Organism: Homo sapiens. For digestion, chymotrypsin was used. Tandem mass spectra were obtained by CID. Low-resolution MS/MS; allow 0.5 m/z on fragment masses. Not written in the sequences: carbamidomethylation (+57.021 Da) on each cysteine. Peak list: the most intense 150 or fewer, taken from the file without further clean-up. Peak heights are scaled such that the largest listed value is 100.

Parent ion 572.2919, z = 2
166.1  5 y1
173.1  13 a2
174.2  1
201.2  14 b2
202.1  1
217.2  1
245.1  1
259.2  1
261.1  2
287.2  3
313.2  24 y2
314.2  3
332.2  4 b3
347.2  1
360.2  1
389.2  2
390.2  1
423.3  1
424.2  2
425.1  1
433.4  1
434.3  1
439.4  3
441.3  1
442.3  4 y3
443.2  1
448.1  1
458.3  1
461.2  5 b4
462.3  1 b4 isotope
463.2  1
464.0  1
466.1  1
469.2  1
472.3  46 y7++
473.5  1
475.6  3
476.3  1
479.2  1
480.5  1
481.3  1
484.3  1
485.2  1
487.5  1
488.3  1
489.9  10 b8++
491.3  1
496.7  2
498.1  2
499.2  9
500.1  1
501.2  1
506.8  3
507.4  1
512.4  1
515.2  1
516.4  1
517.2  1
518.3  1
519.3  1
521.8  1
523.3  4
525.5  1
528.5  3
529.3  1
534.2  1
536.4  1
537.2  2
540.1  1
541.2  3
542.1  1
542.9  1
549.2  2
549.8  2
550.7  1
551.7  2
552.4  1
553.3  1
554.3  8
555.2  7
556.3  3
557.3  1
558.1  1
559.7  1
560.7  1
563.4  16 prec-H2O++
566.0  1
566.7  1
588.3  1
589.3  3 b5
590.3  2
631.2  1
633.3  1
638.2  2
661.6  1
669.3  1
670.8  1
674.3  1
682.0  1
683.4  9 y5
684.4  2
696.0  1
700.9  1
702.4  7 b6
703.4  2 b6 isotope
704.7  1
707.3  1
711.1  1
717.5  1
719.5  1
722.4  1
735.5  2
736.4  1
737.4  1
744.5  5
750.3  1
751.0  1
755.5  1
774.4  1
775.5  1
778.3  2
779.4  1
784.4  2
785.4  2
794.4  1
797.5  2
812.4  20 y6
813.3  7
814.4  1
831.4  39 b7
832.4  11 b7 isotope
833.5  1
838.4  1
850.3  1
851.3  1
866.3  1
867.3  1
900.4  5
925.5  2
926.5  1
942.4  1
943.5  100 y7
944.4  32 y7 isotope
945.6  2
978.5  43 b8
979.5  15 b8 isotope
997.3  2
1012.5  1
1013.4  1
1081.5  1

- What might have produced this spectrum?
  {"SIMEKLEFF": "99%"}